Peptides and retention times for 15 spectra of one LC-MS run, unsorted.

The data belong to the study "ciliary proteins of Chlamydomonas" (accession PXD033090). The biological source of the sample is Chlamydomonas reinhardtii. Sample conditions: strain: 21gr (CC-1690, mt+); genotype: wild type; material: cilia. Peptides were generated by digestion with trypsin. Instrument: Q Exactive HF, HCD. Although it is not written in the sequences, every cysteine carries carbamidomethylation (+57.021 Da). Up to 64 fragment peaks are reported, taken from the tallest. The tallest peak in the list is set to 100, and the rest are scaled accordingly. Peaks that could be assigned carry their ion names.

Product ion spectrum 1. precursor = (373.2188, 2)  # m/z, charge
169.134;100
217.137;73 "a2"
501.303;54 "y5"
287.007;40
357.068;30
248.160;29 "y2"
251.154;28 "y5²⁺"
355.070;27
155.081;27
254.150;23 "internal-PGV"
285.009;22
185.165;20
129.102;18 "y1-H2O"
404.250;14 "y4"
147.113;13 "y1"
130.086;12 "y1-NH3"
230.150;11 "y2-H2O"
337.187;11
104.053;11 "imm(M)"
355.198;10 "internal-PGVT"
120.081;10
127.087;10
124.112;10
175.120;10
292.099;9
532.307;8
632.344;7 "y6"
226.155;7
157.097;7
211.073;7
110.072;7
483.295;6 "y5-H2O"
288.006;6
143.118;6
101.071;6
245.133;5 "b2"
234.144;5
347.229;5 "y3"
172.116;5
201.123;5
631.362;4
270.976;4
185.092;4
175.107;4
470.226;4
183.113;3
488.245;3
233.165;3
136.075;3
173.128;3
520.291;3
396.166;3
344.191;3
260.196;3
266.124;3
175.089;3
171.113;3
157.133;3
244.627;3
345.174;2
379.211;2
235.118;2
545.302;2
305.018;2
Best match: IMPGVTK
Est. probability: 99%
Elution time: 13.8 minutes

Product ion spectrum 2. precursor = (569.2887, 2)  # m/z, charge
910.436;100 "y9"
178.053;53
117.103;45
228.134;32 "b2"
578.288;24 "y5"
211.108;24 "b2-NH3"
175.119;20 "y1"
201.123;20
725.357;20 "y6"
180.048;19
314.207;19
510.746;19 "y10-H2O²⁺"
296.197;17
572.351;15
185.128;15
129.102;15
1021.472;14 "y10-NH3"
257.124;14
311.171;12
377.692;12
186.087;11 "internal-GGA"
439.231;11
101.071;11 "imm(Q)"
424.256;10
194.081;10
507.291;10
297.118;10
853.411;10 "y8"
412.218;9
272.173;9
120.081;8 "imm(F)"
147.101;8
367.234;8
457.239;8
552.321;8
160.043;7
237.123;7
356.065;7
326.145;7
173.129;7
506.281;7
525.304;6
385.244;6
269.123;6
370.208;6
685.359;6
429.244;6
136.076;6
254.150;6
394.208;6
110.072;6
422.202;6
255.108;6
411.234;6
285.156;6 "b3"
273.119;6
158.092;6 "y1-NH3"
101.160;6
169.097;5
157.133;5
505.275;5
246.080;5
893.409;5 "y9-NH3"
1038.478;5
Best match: VQGGAFSNTTR
Est. probability: 99%
Elution time: 9.3 minutes

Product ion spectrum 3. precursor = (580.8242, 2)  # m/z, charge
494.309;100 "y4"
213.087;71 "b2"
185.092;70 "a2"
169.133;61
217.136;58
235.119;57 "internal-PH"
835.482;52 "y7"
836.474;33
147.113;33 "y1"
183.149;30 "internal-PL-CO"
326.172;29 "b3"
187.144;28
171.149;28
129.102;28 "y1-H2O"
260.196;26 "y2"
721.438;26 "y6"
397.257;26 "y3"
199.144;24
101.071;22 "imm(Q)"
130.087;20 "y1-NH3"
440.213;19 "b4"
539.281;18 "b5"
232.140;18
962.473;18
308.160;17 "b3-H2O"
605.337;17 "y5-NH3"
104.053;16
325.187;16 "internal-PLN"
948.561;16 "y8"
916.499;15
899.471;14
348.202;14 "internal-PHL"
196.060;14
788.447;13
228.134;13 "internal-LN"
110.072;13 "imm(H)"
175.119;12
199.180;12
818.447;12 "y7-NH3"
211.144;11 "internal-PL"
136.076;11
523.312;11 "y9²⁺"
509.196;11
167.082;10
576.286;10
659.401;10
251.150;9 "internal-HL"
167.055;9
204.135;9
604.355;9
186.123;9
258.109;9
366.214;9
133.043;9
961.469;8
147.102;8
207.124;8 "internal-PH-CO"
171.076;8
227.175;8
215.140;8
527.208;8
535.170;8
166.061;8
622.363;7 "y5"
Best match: DPLNVQPHLK
Est. probability: 99%
Elution time: 44.0 minutes

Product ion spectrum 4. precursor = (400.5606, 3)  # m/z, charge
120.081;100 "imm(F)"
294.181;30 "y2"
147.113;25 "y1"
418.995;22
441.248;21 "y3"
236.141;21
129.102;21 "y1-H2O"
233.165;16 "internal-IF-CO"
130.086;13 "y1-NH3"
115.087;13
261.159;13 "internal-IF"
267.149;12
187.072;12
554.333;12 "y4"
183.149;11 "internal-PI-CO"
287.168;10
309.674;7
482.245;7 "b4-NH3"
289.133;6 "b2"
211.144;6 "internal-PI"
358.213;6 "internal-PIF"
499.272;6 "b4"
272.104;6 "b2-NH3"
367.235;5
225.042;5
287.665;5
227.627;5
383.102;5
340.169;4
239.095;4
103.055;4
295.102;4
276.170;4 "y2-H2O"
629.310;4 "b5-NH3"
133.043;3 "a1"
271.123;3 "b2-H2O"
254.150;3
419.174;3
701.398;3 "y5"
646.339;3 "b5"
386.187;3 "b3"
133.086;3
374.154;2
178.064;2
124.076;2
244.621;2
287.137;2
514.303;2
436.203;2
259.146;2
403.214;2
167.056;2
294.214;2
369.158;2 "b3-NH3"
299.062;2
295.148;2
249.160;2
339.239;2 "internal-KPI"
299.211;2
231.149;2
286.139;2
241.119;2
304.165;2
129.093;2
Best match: CKPIFLFFK
Est. probability: 99%
Elution time: 111.9 minutes

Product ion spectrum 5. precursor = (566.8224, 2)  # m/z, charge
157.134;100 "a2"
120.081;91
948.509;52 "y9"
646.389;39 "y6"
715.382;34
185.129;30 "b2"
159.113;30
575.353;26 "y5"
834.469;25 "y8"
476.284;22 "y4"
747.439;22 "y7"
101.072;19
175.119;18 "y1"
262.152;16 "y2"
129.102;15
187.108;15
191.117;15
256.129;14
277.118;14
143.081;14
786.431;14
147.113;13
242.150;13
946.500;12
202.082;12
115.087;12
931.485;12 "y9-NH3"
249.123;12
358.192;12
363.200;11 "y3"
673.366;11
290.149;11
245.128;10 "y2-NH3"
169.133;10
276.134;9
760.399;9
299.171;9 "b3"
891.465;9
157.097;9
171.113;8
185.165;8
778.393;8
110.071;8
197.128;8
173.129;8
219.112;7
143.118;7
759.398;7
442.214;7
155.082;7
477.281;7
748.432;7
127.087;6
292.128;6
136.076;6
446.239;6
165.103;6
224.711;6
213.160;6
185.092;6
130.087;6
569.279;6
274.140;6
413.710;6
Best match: AINSTAVLTSR
Est. probability: 99%
Elution time: 33.9 minutes

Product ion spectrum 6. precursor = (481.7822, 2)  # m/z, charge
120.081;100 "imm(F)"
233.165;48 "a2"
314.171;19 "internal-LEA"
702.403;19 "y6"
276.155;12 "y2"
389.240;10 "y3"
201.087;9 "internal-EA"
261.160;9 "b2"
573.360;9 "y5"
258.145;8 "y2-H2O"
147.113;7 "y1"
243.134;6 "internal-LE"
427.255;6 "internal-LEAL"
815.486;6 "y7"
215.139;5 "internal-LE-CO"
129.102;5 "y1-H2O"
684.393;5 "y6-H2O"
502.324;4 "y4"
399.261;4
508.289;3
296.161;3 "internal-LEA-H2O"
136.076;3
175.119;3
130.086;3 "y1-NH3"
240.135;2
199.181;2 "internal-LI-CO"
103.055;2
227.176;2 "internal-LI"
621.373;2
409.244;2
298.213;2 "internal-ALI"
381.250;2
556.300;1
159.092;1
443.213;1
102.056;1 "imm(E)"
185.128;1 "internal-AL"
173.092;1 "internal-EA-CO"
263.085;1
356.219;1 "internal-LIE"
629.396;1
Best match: FLEALIEK
Est. probability: 99%
Elution time: 96.1 minutes

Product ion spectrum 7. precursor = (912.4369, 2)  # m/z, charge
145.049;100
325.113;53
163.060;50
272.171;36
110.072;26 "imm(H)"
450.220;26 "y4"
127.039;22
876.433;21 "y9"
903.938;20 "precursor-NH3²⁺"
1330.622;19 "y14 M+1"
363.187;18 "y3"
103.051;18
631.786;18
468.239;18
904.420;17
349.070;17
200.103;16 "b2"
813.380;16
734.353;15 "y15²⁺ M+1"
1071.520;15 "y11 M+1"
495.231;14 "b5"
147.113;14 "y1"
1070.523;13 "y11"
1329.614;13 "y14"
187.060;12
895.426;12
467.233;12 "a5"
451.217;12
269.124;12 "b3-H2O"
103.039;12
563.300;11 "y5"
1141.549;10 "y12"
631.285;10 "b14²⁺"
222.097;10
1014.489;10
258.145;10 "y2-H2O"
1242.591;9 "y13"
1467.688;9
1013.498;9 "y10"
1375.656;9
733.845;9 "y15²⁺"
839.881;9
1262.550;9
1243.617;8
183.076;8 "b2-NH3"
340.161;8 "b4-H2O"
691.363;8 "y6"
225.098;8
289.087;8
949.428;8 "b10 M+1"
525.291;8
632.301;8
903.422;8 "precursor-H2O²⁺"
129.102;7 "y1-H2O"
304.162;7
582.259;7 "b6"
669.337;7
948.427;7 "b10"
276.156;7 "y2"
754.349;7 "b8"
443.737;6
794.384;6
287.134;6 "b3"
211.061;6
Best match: AQSAHSTAGHGGAQLSSEK
Est. probability: 99%
Elution time: 4.8 minutes

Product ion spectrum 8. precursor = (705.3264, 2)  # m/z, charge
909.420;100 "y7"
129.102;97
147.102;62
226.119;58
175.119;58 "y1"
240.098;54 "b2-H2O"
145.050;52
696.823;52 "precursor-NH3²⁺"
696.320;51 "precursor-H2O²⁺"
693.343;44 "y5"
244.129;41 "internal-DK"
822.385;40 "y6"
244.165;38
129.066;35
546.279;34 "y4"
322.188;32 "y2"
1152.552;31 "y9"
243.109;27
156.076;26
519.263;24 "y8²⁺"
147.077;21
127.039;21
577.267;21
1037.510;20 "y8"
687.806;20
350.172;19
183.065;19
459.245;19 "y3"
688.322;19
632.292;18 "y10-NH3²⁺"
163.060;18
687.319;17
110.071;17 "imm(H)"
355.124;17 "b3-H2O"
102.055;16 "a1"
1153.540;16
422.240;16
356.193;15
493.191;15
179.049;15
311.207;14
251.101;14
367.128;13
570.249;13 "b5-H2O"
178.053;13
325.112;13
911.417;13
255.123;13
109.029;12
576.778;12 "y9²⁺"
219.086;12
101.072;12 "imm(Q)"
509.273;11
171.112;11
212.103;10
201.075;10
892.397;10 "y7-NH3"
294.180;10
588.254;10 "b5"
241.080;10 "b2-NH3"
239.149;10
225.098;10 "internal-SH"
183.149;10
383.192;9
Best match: EQDKSEFSHFR
Est. probability: 99%
Elution time: 11.8 minutes

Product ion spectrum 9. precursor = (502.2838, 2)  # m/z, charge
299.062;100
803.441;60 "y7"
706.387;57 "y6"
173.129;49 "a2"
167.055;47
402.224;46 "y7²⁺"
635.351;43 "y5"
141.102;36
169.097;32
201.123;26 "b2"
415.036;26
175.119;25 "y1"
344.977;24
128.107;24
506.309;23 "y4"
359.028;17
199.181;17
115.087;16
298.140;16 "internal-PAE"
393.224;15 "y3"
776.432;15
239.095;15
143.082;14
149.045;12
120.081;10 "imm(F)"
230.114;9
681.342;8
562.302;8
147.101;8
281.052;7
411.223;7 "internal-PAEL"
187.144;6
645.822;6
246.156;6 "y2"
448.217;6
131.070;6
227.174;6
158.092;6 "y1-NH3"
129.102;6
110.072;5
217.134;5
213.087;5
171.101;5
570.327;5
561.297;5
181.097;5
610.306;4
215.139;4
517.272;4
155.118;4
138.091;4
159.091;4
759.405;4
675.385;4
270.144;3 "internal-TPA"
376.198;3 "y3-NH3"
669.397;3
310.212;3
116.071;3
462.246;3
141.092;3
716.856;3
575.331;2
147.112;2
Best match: VTPAELFAR
Est. probability: 99%
Elution time: 83.5 minutes

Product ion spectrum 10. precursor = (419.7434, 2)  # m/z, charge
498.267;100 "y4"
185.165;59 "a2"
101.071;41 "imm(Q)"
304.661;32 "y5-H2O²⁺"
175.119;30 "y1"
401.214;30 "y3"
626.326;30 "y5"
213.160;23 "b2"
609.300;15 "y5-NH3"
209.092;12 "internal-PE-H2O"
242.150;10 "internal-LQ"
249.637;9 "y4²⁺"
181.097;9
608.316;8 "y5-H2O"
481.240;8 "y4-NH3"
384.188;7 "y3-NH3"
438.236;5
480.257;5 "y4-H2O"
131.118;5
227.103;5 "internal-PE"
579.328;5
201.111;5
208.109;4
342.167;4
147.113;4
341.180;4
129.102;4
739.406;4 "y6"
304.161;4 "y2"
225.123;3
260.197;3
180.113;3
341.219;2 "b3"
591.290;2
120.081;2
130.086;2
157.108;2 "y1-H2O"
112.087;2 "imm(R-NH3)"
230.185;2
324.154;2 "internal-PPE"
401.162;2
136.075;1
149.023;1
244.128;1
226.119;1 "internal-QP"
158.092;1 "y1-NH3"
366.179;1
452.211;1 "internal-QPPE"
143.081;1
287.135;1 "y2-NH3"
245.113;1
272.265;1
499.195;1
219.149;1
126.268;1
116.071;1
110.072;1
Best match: VLQPPER
Est. probability: 99%
Elution time: 13.3 minutes

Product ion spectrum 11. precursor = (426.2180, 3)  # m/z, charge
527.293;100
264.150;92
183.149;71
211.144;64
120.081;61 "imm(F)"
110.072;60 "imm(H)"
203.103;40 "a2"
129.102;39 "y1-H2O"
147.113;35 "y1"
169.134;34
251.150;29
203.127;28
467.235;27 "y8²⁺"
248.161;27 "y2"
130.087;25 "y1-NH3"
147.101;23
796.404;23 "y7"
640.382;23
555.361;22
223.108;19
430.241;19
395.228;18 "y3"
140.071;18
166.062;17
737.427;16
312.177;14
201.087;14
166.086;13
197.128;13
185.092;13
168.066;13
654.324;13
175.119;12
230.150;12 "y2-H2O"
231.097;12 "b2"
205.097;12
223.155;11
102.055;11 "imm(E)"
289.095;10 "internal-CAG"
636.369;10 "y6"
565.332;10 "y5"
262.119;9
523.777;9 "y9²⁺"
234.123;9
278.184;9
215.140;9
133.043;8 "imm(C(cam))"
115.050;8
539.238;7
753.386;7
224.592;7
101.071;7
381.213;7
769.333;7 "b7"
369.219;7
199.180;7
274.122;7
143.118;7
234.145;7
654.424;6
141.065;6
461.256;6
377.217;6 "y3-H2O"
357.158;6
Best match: TELHCAGIFTK
Est. probability: 99%
Probably mixed in: IPLPPSAR (2+, m/z 425.76): y1 (175.119) | b2 (211.144) | y4 (430.241) | y5 (527.293) | y6 (640.382) | y7 (737.427)
Elution time: 38.6 minutes

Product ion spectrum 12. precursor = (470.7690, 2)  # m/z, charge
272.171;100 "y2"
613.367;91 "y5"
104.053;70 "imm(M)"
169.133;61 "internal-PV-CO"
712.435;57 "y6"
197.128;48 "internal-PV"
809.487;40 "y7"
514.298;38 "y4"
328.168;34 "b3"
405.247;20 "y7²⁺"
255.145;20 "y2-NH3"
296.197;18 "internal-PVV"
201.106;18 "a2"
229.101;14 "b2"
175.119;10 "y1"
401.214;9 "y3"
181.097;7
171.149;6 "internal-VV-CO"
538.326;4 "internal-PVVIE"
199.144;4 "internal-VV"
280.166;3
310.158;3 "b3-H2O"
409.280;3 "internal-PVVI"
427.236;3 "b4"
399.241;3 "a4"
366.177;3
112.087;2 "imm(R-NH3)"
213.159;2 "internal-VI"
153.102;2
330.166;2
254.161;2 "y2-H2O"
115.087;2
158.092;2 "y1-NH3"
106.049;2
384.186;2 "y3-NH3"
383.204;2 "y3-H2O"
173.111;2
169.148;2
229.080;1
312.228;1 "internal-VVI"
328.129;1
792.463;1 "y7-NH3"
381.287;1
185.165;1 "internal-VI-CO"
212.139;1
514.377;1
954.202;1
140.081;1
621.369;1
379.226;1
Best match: MPVVIEPR
Est. probability: 99%
Elution time: 56.7 minutes

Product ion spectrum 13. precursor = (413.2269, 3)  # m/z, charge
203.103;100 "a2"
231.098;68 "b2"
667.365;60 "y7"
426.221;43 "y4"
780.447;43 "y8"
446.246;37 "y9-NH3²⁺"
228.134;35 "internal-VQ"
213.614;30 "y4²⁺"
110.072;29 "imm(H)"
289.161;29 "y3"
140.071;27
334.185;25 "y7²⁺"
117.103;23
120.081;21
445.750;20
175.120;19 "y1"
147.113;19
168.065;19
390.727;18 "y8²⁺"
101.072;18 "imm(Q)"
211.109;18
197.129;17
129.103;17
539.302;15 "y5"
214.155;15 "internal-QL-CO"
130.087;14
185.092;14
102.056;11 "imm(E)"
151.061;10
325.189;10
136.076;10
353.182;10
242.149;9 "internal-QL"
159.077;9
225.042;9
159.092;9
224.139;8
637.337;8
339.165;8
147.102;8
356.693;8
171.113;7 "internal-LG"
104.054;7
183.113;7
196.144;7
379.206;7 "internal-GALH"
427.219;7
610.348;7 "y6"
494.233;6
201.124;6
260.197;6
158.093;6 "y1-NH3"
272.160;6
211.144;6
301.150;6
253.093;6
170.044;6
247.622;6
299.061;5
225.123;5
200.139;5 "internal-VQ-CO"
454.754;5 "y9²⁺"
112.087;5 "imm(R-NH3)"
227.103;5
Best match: TEVQLGALHGGR
Est. probability: 99%
Elution time: 29.1 minutes

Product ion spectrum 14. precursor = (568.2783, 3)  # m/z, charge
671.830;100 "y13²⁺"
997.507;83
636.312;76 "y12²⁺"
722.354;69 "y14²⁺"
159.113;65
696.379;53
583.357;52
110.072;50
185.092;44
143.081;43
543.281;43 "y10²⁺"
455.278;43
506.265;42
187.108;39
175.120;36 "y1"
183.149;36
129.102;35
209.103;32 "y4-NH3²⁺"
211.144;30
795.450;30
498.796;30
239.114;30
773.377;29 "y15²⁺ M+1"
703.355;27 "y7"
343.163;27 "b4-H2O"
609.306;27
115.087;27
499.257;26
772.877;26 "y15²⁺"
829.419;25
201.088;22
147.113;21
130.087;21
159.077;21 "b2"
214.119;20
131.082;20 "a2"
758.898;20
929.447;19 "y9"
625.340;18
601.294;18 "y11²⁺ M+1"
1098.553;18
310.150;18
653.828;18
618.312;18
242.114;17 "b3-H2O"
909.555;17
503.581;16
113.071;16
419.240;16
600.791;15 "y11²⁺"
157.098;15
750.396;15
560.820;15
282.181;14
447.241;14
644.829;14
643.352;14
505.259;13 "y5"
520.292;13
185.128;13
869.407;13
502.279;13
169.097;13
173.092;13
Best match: ASTTAADRPEPTAGMAR
Est. probability: 99%
Probably mixed in: VSPLAHTPAGEERPNK (3+, m/z 568.30): y1 (147.113) | b2 (187.108) | y5 (643.352) | y7 (829.419) | y9 (997.507) | y10 (1098.553)
Elution time: 14.1 minutes

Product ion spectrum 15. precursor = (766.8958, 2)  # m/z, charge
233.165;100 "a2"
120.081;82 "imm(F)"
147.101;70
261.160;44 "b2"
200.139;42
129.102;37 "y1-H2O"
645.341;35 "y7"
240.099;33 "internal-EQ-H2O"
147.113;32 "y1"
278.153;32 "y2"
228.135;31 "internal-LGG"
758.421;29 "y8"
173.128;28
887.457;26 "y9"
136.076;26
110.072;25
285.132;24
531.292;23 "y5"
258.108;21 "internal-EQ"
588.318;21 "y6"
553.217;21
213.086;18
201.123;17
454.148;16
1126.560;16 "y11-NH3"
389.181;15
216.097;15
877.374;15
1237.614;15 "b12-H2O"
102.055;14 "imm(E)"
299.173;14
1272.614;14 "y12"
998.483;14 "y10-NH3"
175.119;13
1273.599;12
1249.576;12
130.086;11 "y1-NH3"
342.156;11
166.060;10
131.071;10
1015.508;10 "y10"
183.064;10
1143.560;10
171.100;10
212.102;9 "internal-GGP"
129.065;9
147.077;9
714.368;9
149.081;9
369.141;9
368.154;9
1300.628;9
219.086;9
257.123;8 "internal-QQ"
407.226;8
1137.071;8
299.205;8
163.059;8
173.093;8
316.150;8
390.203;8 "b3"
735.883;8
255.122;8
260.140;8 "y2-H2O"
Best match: FLEQQELGGPGVMK
Est. probability: 99%
Elution time: 92.4 minutes